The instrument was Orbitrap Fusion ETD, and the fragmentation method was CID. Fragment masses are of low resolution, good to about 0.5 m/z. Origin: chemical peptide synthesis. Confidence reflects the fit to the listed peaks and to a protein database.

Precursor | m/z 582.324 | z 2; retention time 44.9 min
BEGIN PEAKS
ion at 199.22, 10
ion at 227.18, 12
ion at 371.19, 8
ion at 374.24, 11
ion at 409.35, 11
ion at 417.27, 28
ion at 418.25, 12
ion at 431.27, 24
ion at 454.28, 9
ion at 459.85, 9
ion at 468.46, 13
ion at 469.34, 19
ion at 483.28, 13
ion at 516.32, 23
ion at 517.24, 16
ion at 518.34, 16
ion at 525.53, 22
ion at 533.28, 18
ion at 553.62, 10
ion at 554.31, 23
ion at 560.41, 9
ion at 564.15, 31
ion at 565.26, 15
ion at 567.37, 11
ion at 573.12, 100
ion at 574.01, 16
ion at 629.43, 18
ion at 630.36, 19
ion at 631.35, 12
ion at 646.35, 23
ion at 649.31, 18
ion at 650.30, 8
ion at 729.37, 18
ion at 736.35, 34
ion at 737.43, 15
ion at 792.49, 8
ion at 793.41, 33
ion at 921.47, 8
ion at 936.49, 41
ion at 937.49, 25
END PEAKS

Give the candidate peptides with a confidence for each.
- EIEYLVELR: near certain

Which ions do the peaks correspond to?
p-H2O 2+ = 573.12 | y3 = 417.27 | y4 = 516.32 | b5-H2O = 630.36 | y5 = 629.43 | b6-H2O = 729.37 | y7 = 921.47 | y6 = 792.49